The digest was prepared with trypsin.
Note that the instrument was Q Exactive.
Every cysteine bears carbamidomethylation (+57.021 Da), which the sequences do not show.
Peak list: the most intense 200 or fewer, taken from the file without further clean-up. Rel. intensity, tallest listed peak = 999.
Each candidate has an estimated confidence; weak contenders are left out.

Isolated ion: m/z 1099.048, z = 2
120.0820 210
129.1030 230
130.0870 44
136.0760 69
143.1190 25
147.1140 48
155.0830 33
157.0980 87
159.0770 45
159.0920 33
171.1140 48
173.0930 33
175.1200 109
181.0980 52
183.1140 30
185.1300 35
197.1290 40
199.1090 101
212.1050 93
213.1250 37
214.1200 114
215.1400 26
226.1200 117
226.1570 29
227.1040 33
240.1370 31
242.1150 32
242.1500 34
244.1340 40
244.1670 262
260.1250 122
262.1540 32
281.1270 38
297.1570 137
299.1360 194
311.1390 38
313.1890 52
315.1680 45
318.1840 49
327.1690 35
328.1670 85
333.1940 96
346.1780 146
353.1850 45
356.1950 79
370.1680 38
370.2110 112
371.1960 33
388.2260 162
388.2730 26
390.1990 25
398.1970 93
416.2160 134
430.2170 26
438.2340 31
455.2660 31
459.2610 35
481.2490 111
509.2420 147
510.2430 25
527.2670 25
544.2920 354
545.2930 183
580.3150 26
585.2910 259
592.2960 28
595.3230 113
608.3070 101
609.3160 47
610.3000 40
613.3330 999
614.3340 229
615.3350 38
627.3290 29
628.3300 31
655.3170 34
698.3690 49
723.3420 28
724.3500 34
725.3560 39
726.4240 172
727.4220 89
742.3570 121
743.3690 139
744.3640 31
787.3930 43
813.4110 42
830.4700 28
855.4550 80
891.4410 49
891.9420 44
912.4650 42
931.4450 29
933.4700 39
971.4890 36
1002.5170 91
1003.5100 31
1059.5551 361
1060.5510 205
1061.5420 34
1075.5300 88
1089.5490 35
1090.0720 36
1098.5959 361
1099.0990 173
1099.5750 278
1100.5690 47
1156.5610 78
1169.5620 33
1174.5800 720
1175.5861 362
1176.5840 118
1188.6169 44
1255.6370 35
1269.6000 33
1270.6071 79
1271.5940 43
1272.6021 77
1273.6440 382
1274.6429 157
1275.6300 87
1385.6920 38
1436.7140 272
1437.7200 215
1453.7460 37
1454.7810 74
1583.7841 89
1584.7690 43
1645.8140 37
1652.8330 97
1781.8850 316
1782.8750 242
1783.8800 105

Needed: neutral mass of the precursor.
The neutral mass is 2196.081 Da, from (m/z − 1.00728) × 2.

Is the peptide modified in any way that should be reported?
Yes, the peptide is modified: deamidation on N11.

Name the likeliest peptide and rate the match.
GVSATPTFYVN[Deamidated]GFELPGAGSPK - secure, 99%

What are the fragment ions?
613.3330 y7, 1174.5800 y12, 1273.6440 y13, 1175.5861 y12 M+1, 1059.5551 y11, 1781.8850 y17, 1436.7140 y14, 244.1670 y2, 1782.8750 y17 M+1, 129.1030 a2, 614.3340 y7 M+1, 1437.7200 y14 M+1, 120.0820 imm(F), 1060.5510 y11 M+1, 726.4240 y8, 388.2260 y4, 1274.6429 y13 M+1, 509.2420 int. PTFY, 346.1780 int. PTF, 743.3690 b8-18, 297.1570 b4-18, 416.2160 b5, 260.1250 int. SAT, 1176.5840 y12 M+2, 226.1200 b3-18, 595.3230 y7-18, 370.2110 y4-18, 1783.8800 y17 M+2, 199.1090 int. TP, 608.3070 int. PTFYV, 1583.7841 y15, 727.4220 y8 M+1, 157.0980 b2, 328.1670 int. PTF-18, 855.4550 y9, 1156.5610 y12-18, 136.0760 imm(Y), 181.0980 int. TP-18, 313.1890 y3-18, 891.4410 y17(2+), 171.1140 int. TP-28, 147.1140 y1, 609.3160 int. PTFYV M+1, 315.1680 b4, 159.0770 int. SA, 891.9420 y17(2+) M+1, 130.0870 y1-17, 244.1340 b3, 311.1390 int. FY, 615.3350 y7 M+2, 459.2610 y5, 1255.6370 y13-18, 155.0830 int. PG, 371.1960 y4-17, 173.0930 int. AT, 242.1150 int. GSP, 628.3300 y13-18(2+), 226.1570 y2-18, 723.3420 int. PTFYVN[Deamidated], 510.2430 int. PTFY M+1

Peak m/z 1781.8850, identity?
What appears at m/z 1781.8850 is y17, namely the last 17 residues (PTFYVNGFELPGAGSPK), charge 1+.

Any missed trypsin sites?
There are none.

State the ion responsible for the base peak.
mz=613.3330; ion=y7; description=the last 7 residues (PGAGSPK), charge 1+

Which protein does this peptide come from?
T20H2.2 protein (T20H2.2, Q9LNU5), residues 178 to 199; the same sequence is also encoded elsewhere (other genes: 4).